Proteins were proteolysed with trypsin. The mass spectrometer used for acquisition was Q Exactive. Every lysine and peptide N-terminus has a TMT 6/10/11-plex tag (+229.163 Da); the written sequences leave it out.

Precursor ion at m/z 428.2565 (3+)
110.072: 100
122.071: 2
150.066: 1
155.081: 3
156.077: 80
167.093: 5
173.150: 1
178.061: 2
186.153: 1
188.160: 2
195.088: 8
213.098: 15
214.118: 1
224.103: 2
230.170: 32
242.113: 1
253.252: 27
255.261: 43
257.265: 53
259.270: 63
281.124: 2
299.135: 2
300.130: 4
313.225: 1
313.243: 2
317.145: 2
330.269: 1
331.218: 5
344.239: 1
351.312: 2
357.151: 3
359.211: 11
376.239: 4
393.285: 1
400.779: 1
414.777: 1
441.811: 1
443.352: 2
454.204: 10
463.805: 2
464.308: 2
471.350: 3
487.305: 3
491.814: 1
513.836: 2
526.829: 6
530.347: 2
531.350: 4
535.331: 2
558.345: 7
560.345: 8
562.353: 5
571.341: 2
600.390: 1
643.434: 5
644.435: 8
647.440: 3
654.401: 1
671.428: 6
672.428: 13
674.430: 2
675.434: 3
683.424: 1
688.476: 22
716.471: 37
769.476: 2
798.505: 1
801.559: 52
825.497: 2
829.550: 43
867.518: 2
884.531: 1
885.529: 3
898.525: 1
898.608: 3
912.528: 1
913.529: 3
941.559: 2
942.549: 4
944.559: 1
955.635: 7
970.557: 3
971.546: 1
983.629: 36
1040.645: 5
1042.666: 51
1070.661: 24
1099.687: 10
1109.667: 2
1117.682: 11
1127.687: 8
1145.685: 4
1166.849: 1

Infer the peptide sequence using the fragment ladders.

Taking the precursor at m/z 428.2565 with its charge of 3+, we get a neutral mass of 1281.748 Da.

y ions in order from the C-terminus, measured from water plus a proton (19.018):
y1 156.077: +137.059 = H
y2 213.098: +57.021 = G
y3 300.130: +87.032 = S
y4 357.151: +57.021 = G
y5 454.204: +97.053 = P
From: last y ion; to: whole peptide (MH+); difference: 828.55 = an open gap

The b ladder begins at 1.007 (a proton) and is read from the N-terminus:
b1 359.211: +358.204 = E with the terminal +229.16
b2 716.471: +357.260 = K(+229.16)
b3 829.550: +113.079 = L/I
b5 983.629: +154.079 = maybe G + P; order not shown
b6 1070.661: +87.032 = S
b7 1127.687: +57.026 = G
The whole peptide (MH+ - H2O) lies 137.06 above the last b ion, matching H

It matches EKLPGSGH, which is 1281.745 Da by calculation. The mass differences alone cannot distinguish L from I.

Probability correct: 0.99
Ions assigned: 156.077 = y1 | 213.098 = y2 | 300.130 = y3 | 357.151 = y4 | 454.204 = y5 | 359.211 = b1 | 716.471 = b2 | 829.550 = b3 | 463.805 = b4 2+ | 983.629 = b5 | 1070.661 = b6 | 1127.687 = b7 | 195.088 = y2-H2O | 526.829 = b6-H2O 2+ | 1109.667 = b7-H2O | 331.218 = a1 | 688.476 = a2 | 801.559 = a3 | 955.635 = a5 | 1042.666 = a6 | 1099.687 = a7 | 155.081 = internal-PG | 224.103 = internal-PGS-H2O | 242.113 = internal-PGS | 299.135 = internal-PGSG | 443.352 = internal-KL-CO | 471.350 = internal-KL | 110.072 = imm(H) | 230.170 = tag ion